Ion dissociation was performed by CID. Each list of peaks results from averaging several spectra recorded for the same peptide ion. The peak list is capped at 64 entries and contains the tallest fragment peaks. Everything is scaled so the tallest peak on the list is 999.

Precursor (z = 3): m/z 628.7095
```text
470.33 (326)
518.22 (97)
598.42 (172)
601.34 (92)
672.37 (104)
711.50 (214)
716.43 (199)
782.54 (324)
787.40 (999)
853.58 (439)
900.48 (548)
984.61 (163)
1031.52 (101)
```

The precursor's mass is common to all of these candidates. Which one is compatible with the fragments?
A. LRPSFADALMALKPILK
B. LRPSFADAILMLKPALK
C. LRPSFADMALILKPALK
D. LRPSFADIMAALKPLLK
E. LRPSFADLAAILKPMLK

Selected: D, LRPSFADIMAALKPLLK. The counts of b and y ions that match are 7 for A, 3 for B, 4 for C, 11 for D and 5 for E.

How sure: secure, 99%
Fragment matches: b7+ = 787.40; b8+ = 900.48; y8+ = 853.58; y4+ = 470.33; y7+ = 782.54; y6+ = 711.50; y5+ = 598.42; y9+ = 984.61; b6+ = 672.37; b9+ = 1031.52; PSFAD internal = 518.22; b5+ = 601.34